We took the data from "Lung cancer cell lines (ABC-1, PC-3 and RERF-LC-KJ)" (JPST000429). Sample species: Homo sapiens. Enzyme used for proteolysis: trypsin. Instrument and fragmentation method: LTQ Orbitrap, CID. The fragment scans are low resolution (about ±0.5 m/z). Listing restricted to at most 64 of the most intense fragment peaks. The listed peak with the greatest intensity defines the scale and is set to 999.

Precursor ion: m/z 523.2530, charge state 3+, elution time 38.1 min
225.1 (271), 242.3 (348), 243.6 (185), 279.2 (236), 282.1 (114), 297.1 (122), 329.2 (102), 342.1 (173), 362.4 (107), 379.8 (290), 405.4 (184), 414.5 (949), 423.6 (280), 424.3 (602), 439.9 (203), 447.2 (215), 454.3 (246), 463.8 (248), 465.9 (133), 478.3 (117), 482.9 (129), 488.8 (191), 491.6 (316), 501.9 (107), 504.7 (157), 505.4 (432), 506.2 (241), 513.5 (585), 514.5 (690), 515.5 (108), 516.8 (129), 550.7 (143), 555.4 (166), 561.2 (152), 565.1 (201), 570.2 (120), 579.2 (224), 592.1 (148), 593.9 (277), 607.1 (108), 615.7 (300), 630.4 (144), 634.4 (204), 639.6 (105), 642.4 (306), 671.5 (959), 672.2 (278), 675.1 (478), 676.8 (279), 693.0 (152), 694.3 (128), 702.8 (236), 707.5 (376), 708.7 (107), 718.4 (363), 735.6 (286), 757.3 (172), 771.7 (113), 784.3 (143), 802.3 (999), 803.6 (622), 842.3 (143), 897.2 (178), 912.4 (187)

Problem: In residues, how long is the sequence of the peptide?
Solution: 13 residues in total.

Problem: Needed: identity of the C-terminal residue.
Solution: That is arginine (R).

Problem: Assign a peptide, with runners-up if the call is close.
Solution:
#1 [Gln->pyro-Glu]-QLM[Oxidation]WLSSHQEGPR, probability 0.95

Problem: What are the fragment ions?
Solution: b2+ (225.1) | y3+ (329.2) | y6++ (362.4) | b6++ (379.8) | b8++ (491.6)